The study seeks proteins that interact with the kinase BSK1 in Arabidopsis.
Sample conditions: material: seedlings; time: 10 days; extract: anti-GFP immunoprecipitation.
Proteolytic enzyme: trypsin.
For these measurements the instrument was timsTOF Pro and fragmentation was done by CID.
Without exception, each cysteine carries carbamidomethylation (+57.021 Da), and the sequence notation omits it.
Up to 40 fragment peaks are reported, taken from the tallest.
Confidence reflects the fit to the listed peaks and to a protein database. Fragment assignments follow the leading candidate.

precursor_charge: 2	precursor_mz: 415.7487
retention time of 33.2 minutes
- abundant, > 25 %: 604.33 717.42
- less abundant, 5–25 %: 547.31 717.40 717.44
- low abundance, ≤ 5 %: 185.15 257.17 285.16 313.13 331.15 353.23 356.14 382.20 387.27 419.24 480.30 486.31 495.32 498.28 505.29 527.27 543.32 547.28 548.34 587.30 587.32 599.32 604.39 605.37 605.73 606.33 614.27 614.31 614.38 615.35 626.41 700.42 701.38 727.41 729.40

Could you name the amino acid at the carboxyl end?
R = arginine.

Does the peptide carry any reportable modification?
No modifications to list.

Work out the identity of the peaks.
387.27 -> y3, 547.31 -> y4, 604.33 -> y5, 717.40 -> y6, 257.17 -> y2-NH3, 587.30 -> y5-NH3

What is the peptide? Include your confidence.
LLGCLVR
Match confidence: fairly high, 90%

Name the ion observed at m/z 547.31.
m/z 547.31 represents y4, namely the last 4 residues (CLVR), charge 1+.